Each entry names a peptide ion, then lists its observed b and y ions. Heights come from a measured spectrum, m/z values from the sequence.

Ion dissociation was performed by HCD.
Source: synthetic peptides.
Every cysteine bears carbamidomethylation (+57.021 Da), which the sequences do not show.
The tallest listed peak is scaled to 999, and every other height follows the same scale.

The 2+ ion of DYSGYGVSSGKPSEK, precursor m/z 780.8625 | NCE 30
(819.421,999) (y8)
(975.511,958) (y10)
(460.240,857) (y4)
(279.098,447) (b2)
(641.817,423) (y13^2+)
(732.389,246) (y7)
(1282.627,236) (y13)
(1195.595,232) (y12)
(598.301,226) (y12^2+)
(423.151,194) (b4)
(918.489,187) (y9)
(1138.574,183) (y11)
(645.357,180) (y6)
(569.791,172) (y11^2+)
(366.130,156) (b3)
(147.113,153) (y1)
(643.236,152) (b6)
(586.214,129) (b5)
(723.349,120) (y14^2+)
(488.259,119) (y10^2+)
(742.304,108) (b7)
(363.187,86) (y3)
(588.335,65) (y5)
(1414.612,52) (b14)
(276.155,40) (y2)

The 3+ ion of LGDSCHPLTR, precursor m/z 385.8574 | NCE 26
(521.740,999) (y9^2+)
(486.303,367) (y4)
(493.230,193) (y8^2+)
(435.716,167) (y7^2+)
(623.362,91) (y5)
(312.185,48) (y5^2+)
(171.113,42) (b2)
(392.200,38) (y6^2+)
(243.655,35) (y4^2+)
(175.119,22) (y1)
(276.167,21) (y2)
(389.251,21) (y3)
(783.393,16) (y6)
(870.425,12) (y7)
(767.314,7) (b7)
(670.261,6) (b6)
(286.140,6) (b3)
(335.634,4) (b6^2+)
(440.703,1) (b8^2+)
(373.172,1) (b4)
(533.202,1) (b5)
(491.227,1) (b9^2+)

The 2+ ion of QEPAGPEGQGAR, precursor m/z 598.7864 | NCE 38
(939.464,999) (y10)
(771.374,593) (y8)
(842.411,332) (y9)
(714.353,271) (y7)
(470.236,259) (y10^2+)
(488.258,240) (y5)
(357.680,94) (y7^2+)
(386.191,88) (y8^2+)
(258.108,81) (b2)
(617.300,78) (y6)
(175.119,59) (y1)
(303.178,48) (y3)
(355.161,46) (b3)